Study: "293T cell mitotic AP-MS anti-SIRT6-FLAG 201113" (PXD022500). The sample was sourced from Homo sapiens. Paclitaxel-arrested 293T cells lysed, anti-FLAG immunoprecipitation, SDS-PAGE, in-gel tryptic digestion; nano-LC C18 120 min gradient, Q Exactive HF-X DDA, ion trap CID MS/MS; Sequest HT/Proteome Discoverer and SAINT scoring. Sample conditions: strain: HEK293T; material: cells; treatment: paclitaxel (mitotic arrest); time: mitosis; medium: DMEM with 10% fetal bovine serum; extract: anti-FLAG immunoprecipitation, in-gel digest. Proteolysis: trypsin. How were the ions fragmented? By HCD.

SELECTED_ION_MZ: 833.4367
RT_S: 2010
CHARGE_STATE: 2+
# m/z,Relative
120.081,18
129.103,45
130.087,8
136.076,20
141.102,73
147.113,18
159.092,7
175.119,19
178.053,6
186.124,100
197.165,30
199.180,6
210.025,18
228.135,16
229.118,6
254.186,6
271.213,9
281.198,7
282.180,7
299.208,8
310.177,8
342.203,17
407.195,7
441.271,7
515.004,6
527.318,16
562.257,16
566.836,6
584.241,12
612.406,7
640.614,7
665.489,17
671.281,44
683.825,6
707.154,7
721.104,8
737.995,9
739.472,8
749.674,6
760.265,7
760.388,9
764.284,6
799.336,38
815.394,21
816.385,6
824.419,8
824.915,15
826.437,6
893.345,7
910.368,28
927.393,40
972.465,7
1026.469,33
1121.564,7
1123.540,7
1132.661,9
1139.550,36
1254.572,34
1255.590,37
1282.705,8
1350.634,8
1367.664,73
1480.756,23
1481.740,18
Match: (+57.02)-KLLDLVQQSC(+57.02)NYK, probability 0.70 / K(+57.02)LLDLVQQSC(+57.02)NYK, probability 0.20
Localization is not certain.
Protein's organism: Homo sapiens
Marked peaks, taking the likeliest candidate: 129.103 is y1-H2O, 130.087 is y1-NH3, 136.076 is imm. Y, 147.113 is y1, 186.124 is b1, 228.135 is int(VQ), 229.118 is int(LD), 271.213 is a2, 281.198 is b2-H2O, 282.180 is b2-NH3, 299.208 is b2, 310.177 is y2, 342.203 is int(LLD), 407.195 is y3-NH3, 441.271 is int(LDLV), 527.318 is b4, 671.281 is y5, 739.472 is b6, 760.388 is b12^2, 799.336 is y6, 824.915 is precursor-NH3^2, 910.368 is y7-NH3, 927.393 is y7, 1026.469 is y8, 1139.550 is y9, 1254.572 is y10, 1350.634 is y11-NH3, 1367.664 is y11, 1480.756 is y12